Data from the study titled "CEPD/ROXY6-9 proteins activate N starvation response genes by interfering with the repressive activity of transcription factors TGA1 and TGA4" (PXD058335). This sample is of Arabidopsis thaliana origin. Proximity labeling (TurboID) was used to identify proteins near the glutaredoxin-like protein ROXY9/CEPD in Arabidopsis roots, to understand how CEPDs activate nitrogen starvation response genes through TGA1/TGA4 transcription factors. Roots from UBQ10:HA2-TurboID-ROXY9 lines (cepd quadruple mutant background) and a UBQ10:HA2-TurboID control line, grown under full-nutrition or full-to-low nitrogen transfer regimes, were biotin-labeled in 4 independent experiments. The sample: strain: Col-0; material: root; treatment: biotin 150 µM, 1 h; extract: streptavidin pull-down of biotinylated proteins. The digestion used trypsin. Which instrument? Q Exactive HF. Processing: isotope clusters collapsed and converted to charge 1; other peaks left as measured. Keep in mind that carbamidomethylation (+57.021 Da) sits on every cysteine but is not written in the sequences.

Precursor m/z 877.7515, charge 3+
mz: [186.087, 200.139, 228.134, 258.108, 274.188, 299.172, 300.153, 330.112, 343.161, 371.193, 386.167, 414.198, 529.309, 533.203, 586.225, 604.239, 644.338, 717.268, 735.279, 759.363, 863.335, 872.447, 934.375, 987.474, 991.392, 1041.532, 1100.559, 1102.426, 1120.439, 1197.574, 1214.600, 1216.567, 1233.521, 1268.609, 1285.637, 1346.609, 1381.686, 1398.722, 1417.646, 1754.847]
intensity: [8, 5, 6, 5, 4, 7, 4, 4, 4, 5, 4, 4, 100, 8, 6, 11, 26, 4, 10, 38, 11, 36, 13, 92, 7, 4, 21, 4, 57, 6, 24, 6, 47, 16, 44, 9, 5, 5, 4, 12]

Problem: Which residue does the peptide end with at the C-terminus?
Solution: The residue is arginine (R).

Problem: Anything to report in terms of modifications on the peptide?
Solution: Negative.

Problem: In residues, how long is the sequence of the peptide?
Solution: 25 amino acid residues.

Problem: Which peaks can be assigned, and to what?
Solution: 274.188 (y2) | 529.309 (y5) | 644.338 (y6) | 759.363 (y7) | 872.447 (y8) | 987.474 (y9) | 1100.559 (y10) | 1214.600 (y11) | 1285.637 (y12) | 1398.722 (y13) | 533.203 (b5) | 604.239 (b6) | 735.279 (b7) | 863.335 (b8) | 934.375 (b9) | 991.392 (b10) | 1120.439 (b11) | 1233.521 (b12) | 1346.609 (b13) | 1417.646 (b14) | 1197.574 (y11-NH3) | 1268.609 (y12-NH3) | 1381.686 (y13-NH3) | 330.112 (b3-H2O) | 586.225 (b6-H2O) | 717.268 (b7-H2O) | 1102.426 (b11-H2O) | 186.087 (internal GQ) | 200.139 (internal NL-CO) | 228.134 (internal NL) | 258.108 (internal AGE) | 299.172 (internal IAN) | 300.153 (internal GEL) | 343.161 (internal NLD) | 371.193 (internal AGEL) | 386.167 (internal EGQA) | 414.198 (internal ANLD)

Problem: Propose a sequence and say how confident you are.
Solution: MSEGQAMQAGELIANLDLDDPSAVR
Confidence: 0.99

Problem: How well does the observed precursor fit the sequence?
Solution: The mass error is +0.4 ppm, as the calculated m/z is 877.7511.

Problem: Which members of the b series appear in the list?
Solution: b5, b6, b7, b8, b9, b10, b11, b12, b13 and b14.

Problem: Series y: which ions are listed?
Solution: y2, y5, y6, y7, y8, y9, y10, y11, y12 and y13.

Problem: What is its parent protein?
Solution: Acetyl-CoA carboxylase 1 (ACC1, Q38970), residues 728 to 752 (not unique: other genes encoding it, 3).